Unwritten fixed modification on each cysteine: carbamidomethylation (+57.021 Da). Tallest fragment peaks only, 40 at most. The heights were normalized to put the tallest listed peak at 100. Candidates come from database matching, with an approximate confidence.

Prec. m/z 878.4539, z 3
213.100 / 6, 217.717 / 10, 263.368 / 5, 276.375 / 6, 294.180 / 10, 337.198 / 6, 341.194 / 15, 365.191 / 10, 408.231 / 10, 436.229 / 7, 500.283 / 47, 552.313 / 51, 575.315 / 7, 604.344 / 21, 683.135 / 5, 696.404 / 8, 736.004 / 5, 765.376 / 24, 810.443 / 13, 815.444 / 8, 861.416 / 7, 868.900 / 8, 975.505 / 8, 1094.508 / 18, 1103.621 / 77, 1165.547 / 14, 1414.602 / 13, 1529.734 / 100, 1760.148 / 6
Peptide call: unknown

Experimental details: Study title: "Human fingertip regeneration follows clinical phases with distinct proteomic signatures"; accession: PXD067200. In terms of species, the sample is from Homo sapiens. Human fingertip amputations were treated with a silicone finger cap with a reservoir from which wound fluid was collected at regular intervals during regeneration. Wound fluid proteomes were profiled by gel-based LC-MS/MS to characterize four clinically defined regeneration phases (coagulation, hypergranulation, proliferation, epithelialization). Each wound fluid sample was separated on a gel and cut into several regions that were measured separately. Sample details: material: wound fluid; clinical group: fingertip amputation wound; treatment: silicone finger cap. Digestion: trypsin. Note that the instrument was Q Exactive HF.